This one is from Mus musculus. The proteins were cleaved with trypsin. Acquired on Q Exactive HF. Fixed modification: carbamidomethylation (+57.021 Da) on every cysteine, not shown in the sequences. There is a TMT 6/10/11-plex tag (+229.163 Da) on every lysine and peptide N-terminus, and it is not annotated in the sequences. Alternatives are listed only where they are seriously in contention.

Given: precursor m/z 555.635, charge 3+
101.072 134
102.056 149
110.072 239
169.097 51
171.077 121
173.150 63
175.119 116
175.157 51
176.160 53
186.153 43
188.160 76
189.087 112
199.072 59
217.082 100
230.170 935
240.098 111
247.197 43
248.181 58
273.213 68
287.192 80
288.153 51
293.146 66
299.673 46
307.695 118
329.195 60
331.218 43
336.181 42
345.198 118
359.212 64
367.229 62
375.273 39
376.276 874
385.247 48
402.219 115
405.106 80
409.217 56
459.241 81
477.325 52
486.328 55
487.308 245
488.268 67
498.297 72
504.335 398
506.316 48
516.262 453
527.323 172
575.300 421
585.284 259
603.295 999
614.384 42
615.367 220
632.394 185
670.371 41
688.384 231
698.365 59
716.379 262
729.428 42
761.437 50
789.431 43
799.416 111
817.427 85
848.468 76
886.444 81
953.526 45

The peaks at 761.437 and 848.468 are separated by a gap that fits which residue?
The spacing comes out at 87.031. That corresponds to serine (S), residue mass 87.032.

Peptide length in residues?
Number of residues: 11.

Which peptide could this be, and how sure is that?
DGNSLTSEQQK
Probability correct: 99%

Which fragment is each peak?
b4 603.295, intact tag 230.170, y1 376.276, b3 516.262, a4 575.300, y2 504.335, b5 716.379, b4-H2O 585.284, y2-NH3 487.308, a5 688.384, y3-NH3 615.367, y3 632.394, immonium E 102.056, immonium Q 101.072, int TS-H2O 171.077, b1 345.198, b2 402.219, int TS 189.087, b6-H2O 799.416, int SE 217.082, b6 817.427, b7-H2O 886.444, y5 848.468, a3 488.268, int SE-H2O 199.072, b5-H2O 698.365, y2-H2O 486.328, y4 761.437, a6 789.431, y3-H2O 614.384

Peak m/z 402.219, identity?
Ion: b2. m/z: 402.219. Corresponds to the first 2 residues (DG), charge 1+.

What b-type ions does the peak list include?
b1, b2, b3, b4, b5 and b6.

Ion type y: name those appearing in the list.
y1, y2, y3, y4 and y5.

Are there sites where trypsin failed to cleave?
The peptide contains none.